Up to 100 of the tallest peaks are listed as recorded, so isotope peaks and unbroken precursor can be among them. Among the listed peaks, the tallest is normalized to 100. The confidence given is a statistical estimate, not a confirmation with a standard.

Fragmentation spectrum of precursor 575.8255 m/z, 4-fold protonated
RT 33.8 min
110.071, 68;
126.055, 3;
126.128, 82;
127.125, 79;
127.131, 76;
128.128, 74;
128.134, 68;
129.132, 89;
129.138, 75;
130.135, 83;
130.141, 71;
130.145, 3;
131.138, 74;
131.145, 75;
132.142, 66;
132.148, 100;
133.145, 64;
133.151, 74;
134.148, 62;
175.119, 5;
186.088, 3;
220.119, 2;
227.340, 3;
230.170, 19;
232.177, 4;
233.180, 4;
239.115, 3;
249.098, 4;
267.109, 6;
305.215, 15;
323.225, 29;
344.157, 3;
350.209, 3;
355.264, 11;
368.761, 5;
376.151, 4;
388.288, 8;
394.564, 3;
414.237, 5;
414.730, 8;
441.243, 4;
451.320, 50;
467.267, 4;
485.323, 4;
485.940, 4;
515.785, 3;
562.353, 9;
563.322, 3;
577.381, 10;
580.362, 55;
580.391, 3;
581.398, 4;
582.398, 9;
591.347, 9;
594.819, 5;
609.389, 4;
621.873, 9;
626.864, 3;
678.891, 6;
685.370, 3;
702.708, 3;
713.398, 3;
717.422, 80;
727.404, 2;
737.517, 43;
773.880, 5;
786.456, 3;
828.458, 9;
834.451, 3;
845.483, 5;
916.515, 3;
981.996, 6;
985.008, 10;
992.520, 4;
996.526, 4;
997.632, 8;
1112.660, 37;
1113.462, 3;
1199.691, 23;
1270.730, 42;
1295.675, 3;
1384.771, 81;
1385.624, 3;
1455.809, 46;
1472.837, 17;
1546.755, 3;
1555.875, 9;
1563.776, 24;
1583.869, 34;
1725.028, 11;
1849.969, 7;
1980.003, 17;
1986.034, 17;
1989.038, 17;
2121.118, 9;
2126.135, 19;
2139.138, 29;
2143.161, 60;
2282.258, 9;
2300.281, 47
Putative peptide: [+304.2071]-K[+304.2071]PYDSANAQHEK[+304.2071]
Reliability: 0.99
Could also be: nothing close
Monoisotopic mass: 2299.2742 Da
Intensity explained: 83%
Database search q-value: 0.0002
Protein match: RCG51066 (Elmod2, A6IYF4)
Protein's organism: Rattus norvegicus
Fragment matches:
mz,ion
451.32,y1
580.36,y2
717.42,y3
845.48,y4
916.52,y5
515.79,y6^2
594.82,y8^2
1563.78,y11
737.52,b1
997.63,b3
1112.66,b4
1199.69,b5
1270.73,b6
1384.77,b7
1455.81,b8
1583.87,b9
1849.97,b11
562.35,y2-H2O
350.21,y3-H2O^2
828.46,y4-NH3
414.24,y4-H2O^2
414.73,y4-NH3^2
1546.76,y11-NH3
773.88,y11-NH3^2
591.35,b5-H2O^2
626.86,b6-H2O^2
1555.88,a9
2300.28,parent
186.09,AN internal
239.12,HE-CO internal
249.10,HE-H2O internal
267.11,HE internal
344.16,SANA internal
376.15,PYD internal
110.07,Imm-H
305.22,whole tag
126.13,reporter
127.13,reporter
127.13,reporter
128.13,reporter
128.13,reporter
129.13,reporter
129.14,reporter
130.14,reporter
130.14,reporter
130.15,reporter
131.14,reporter
131.15,reporter
132.14,reporter
132.15,reporter
133.15,reporter
133.15,reporter
134.15,reporter

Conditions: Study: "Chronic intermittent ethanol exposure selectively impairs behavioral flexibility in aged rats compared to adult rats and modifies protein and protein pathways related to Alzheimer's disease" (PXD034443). Taxonomy: Rattus norvegicus. Recorded for this sample: material: hippocampus; time: young adult (8 weeks old at start); tmt mix: ethanol gavage and water gavage rats; fraction: 6. Peptides were generated by digestion with trypsin. The mass spectrometer was Q Exactive HF.